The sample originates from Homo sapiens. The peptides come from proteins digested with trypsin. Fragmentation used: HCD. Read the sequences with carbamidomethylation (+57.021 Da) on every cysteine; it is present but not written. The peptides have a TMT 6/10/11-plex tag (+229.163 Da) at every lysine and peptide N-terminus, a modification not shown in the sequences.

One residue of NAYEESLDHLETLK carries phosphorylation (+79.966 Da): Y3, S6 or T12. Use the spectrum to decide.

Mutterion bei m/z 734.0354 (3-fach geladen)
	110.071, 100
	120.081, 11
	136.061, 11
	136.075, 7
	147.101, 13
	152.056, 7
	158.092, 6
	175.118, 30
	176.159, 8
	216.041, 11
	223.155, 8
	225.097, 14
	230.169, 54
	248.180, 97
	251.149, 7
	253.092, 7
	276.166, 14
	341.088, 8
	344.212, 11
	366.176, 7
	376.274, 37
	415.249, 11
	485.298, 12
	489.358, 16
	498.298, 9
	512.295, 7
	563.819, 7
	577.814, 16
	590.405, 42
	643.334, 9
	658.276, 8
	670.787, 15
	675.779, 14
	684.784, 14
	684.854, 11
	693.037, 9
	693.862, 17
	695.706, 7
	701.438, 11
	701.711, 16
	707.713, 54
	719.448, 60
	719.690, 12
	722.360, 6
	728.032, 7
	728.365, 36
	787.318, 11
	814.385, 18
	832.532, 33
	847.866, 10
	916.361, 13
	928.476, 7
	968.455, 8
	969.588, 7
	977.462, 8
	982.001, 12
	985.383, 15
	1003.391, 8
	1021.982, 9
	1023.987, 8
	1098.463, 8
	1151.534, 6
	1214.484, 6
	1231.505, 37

What is seen for b3 at 658.276, b4 at 787.318 and b5 at 916.361 fits Y3 and does not fit S6. The fragment evidence, y3 at 590.405, y4 at 719.448 and b8 at 1231.505, agrees with Y3 but not with T12. Modified at Y3: NAY(ph)EESLDHLETLK.

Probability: 99%
Fragment matches: 376.274 y1, 489.358 y2, 590.405 y3, 719.448 y4, 832.532 y5, 969.588 y6, 485.298 y6(2+), 344.212 b1, 415.249 b2, 658.276 b3, 787.318 b4, 916.361 b5, 1003.391 b6, 1231.505 b8, 684.784 b9(2+), 701.438 y4-18, 985.383 b6-18, 1098.463 b7-18, 1214.484 b8-17, 675.779 b9-18(2+), 847.866 b12-17(2+), 728.032 precursor-18(3+), 728.365 precursor-17(3+), 223.155 int. HL-28, 225.097 int. DH-28, 251.149 int. HL, 253.092 int. DH, 366.176 int. LDH, 110.071 immonium H, 136.075 immonium Y, 216.041 immonium Y(ph), 230.169 intact tag